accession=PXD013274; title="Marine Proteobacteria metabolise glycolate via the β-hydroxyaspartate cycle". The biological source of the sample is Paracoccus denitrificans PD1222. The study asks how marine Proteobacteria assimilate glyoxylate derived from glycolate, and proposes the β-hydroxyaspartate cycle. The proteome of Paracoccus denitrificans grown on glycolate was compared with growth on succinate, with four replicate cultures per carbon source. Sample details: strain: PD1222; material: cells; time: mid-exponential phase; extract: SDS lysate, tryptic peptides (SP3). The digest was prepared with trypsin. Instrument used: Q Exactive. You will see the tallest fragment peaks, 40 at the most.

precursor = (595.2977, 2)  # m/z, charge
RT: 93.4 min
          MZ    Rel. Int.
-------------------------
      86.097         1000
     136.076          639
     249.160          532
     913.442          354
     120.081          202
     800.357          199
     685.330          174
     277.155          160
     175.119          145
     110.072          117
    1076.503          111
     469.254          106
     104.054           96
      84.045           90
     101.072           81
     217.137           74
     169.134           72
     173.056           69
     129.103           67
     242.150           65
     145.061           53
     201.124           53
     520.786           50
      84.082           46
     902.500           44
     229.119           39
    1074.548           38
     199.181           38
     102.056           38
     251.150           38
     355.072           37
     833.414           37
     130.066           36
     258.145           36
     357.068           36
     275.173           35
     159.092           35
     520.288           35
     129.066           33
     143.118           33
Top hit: IYLDTDFFR - 0.99
Modifications: none
Chemical formula: C57H80N12O16
Monoisotopic mass: 1188.5815 Da
Error: -0.6 ppm
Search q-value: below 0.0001
Source protein: Zinc metallopeptidase putative (Pden_3868, A1B8U0)
Protein positions: 133-141
Neutral mass: 1188.581 Da
Peak annotations: L/I immonium = 86.097; Y immonium = 136.076; a2 = 249.160; y7 = 913.442; F immonium = 120.081; y6 = 800.357; y5 = 685.330; b2 = 277.155; y1 = 175.119; y8 = 1076.503; y3 = 469.254; internal LD-CO = 201.124; internal LD = 229.119